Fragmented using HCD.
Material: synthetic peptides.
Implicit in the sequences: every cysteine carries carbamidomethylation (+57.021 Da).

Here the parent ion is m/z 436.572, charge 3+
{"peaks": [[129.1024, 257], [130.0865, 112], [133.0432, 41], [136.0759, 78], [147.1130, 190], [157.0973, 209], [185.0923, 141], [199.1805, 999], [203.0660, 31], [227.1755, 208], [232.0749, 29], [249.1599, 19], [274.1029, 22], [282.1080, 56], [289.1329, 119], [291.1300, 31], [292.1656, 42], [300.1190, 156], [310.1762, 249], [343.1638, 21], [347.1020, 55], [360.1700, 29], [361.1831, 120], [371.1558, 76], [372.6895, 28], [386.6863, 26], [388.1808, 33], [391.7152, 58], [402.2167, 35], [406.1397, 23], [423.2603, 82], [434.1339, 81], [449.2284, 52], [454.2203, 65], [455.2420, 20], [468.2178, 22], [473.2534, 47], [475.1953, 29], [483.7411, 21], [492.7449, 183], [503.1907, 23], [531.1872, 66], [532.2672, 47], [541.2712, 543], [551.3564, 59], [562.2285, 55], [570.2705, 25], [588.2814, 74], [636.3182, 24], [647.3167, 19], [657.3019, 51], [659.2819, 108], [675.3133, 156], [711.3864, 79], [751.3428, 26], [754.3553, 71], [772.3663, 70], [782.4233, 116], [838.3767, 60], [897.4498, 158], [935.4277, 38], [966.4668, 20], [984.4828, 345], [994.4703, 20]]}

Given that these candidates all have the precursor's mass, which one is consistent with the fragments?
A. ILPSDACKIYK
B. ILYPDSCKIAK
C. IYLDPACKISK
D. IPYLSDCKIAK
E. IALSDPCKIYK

The answer is A. Ion matches (b and y): 13 for A, 3 for B, 1 for C, 1 for D and 5 for E.

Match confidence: firm
Ions assigned: y1 at 147.1130, y2 at 310.1762, y3 at 423.2603, y4 at 551.3564, y5 at 711.3864, y6 at 782.4233, y6++ at 391.7152, y7 at 897.4498, y7++ at 449.2284, y8 at 984.4828, y8++ at 492.7449, y9++ at 541.2712, y9+++ at 361.1831, b2 at 227.1755, y1-H2O at 129.1024, y1-NH3 at 130.0865, y2-H2O at 292.1656, y8-H2O at 966.4668, y8-H2O++ at 483.7411, y9-H2O++ at 532.2672, a2 at 199.1805, int(PS-CO) at 157.0973, int(PS) at 185.0923, int(SD) at 203.0660, int(AC) at 232.0749, int(SDA) at 274.1029, int(PSD-H2O) at 282.1080, int(CK) at 289.1329, int(PSD) at 300.1190, int(DAC) at 347.1020, int(ACK) at 360.1700, int(PSDA) at 371.1558, int(CKI) at 402.2167, int(SDAC) at 434.1339, int(ACKI) at 473.2534, int(DACK) at 475.1953, int(PSDAC) at 531.1872, int(PSDACK) at 659.2819, immonium C(cam) at 133.0432, immonium Y at 136.0759